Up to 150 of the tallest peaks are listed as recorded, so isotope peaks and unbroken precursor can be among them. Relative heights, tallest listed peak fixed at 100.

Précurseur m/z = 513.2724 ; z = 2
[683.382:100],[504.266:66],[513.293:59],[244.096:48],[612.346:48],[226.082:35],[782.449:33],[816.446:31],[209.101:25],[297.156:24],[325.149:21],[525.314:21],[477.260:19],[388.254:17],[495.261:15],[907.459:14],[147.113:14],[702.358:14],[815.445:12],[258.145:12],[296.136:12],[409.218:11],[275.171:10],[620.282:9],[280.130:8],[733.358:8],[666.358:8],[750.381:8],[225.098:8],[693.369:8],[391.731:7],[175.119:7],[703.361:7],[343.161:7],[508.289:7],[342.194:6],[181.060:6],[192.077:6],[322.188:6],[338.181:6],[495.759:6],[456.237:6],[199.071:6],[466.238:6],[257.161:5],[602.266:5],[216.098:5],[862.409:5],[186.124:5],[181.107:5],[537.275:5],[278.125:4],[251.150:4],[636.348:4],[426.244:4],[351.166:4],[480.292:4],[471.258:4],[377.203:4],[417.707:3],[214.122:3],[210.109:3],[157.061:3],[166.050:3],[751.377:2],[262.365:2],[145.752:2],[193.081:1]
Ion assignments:
683.382,y6
504.266,precursor-H2O++
244.096,b2
612.346,y5
226.082,b2-H2O
782.449,y7
325.149,b3-H2O
525.314,y4
388.254,y3
147.113,y1
258.145,y2-NH3
296.136,int. ASH
409.218,int. ASHL
275.171,y2
620.282,b6-H2O
733.358,b7-H2O
666.358,y6-NH3
225.098,int. SH
391.731,y7++
343.161,b3
508.289,y4-NH3
342.194,y6++
338.181,int. SHL
466.238,int. SHLQ
257.161,y2-H2O
216.098,a2
862.409,b8-NH3
278.125,int. ASH-H2O
251.150,int. HL
First choice: ENVASHLQK
Confidence in the match: 0.99
Elemental formula: C43H72N14O15 | Precursor error: +0.1 ppm | Matched intensity: 61% | Precursor neutral mass: 1024.530 Da

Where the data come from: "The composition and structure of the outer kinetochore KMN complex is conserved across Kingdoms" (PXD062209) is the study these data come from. Species sampled: Arabidopsis thaliana. Affinity purification coupled to mass spectrometry in Arabidopsis cell suspension cultures was used to define the composition of the outer kinetochore KMN complex in plants. DSN1, CSM1 (N- and C-terminal GSrhino fusions) and KNL1 (N-terminal fusion) served as baits, each purified in triplicate. Interactors were filtered against a large control AP-MS dataset of non-related baits. Conditions of this sample: material: cell suspension culture; extract: GSrhino affinity purification, on-bead digest. Proteolysis was carried out with trypsin. Note that the instrument was Q Exactive.